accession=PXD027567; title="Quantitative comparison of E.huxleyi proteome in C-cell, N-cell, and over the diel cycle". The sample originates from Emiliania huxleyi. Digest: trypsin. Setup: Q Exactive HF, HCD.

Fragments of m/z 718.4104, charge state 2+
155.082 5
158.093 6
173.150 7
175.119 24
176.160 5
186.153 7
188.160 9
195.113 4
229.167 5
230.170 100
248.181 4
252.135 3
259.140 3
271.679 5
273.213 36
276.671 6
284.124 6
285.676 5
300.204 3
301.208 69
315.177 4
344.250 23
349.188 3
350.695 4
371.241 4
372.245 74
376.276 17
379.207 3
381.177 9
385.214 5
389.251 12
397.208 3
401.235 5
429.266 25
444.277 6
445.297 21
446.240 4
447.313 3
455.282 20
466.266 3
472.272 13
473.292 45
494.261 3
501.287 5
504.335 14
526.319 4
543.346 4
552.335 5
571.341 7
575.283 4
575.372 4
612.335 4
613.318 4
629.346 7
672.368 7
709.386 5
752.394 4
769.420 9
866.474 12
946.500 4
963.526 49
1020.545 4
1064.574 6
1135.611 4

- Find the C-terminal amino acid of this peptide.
  Arginine [R].

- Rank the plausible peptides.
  {"(tmt)-AATPPPPGELTR": 0.99}

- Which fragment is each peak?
  int PG: 155.082
y1-NH3: 158.093
y1: 175.119
int PP: 195.113
cleaved tag: 230.170
int PPG: 252.135
y2-NH3: 259.140
a1: 273.213
int PGE: 284.124
b1: 301.208
a2: 344.250
int PPPG: 349.188
y3-H2O: 371.241
b2: 372.245
int PPGE: 381.177
y7(2+): 385.214
y3: 389.251
int PGEL: 397.208
a3: 445.297
int PPPPG: 446.240
b3-H2O: 455.282
b3: 473.292
int PPGEL: 494.261
b4-H2O: 552.335
int PPPPGE: 575.283
y6: 672.368
y7-NH3: 752.394
y7: 769.420
y8: 866.474
y9-NH3: 946.500
y9: 963.526
y10: 1064.574
y11: 1135.611

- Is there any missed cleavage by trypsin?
  No missed sites.

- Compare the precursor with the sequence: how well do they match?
  Theoretical m/z = 718.4090, thus error = +2.0 ppm.

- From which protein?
  pyruvate dehydrogenase (acetyl-transferring) (EHUX00137_LOCUS42492, A0A7S3X2L0), residues 411 to 422; it is shared, with other genes numbering 4.

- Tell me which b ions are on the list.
  b1, b2 and b3.